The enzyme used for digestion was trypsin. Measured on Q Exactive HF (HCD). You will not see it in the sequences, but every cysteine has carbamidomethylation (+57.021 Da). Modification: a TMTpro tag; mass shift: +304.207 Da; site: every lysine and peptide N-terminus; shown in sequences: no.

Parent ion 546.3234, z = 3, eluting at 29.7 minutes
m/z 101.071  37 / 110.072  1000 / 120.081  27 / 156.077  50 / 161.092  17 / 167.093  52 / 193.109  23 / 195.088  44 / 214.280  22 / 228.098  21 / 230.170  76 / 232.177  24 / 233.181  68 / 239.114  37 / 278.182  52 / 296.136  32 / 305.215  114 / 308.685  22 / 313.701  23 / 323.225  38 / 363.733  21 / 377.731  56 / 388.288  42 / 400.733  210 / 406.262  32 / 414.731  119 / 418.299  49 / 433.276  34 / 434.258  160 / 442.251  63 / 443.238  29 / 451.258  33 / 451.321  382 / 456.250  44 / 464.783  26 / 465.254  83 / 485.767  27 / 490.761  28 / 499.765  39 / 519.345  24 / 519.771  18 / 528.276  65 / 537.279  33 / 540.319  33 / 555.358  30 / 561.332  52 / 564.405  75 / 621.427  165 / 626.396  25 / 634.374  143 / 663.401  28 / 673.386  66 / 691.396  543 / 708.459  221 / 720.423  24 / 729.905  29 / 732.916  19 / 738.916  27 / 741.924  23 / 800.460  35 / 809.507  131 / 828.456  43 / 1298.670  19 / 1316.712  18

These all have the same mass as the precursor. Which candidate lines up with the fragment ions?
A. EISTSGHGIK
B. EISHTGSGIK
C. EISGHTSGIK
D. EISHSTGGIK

The peptide is EISGHTSGIK (C). The number of matched b and y ions is 6 for A, 8 for B, 12 for C and 6 for D.

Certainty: 0.99
What each peak is: imm. H = 110.072; GH-CO internal = 167.093; GH internal = 195.088; HT internal = 239.114; GHT internal = 296.136; intact tag = 305.215; a1 = 406.262; b5(2+) = 414.731; b1 = 434.258; y1 = 451.321; b6-H2O(2+) = 456.250; y6-H2O(2+) = 464.783; b6(2+) = 465.254; b7-H2O(2+) = 499.765; a2 = 519.345; b8-H2O(2+) = 528.276; b8(2+) = 537.279; precursor-H2O(3+) = 540.319; y2 = 564.405; y3 = 621.427; b3 = 634.374; a4 = 663.401; b4-H2O = 673.386; b4 = 691.396; y4 = 708.459; a5 = 800.460; y5 = 809.507; b5 = 828.456